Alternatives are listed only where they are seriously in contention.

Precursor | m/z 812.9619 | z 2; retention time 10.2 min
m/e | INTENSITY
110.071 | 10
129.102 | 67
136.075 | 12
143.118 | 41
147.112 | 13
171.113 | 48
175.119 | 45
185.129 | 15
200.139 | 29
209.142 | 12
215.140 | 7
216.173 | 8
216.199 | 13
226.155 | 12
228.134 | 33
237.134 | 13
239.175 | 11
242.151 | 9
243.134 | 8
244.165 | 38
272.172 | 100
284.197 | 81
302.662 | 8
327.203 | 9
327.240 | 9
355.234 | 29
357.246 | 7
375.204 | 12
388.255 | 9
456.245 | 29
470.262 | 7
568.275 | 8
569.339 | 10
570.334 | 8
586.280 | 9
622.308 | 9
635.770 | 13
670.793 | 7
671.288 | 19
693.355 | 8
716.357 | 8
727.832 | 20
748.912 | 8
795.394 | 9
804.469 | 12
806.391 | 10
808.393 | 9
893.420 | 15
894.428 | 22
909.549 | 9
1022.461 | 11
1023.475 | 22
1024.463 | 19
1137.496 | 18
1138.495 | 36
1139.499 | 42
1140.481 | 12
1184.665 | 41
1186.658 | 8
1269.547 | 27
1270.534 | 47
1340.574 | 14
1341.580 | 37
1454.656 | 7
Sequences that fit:
1. KPDVFEPLKAGQAPK | strong
Mods: none; Elemental formula: C75H121N19O21; Share of listed intensity explained: 12%; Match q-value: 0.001; Protein: Carbonic anhydrase (LOC100834303, A0A0Q3GCH7); Species: Brachypodium distachyon
Peak assignments:
* 129.102 = y1-H2O
* 244.165 = y2
* 147.112 = y1
* 226.155 = b2
* 909.549 = y9
* 716.357 = b6
* 748.912 = y14(2+)
Probably mixed in: GILAMDESNATC[Carbamidomethyl]GKR [z=2] - b2 171.113, y1 175.119, b3 284.197, b4 355.234, y7 806.391, y8 893.420, y9 1022.461, y10 1137.496

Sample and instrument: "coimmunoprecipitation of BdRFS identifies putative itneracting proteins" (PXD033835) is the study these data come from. Source organism: Brachypodium distachyon. Co-IP eluates run briefly on 12.5% SDS-PAGE, excised as single band, reduced, alkylated, in-gel trypsin digested; nanoLC on C18 PepMap 25 cm, 30 min gradient; Q Exactive HF-X top-15 DDA with HCD. Experimental condition: material: leaf; health: healthy; extract: co-immunoprecipitation eluate, in-gel trypsin digest. Cleaved with trypsin. Fragmentation mode: HCD.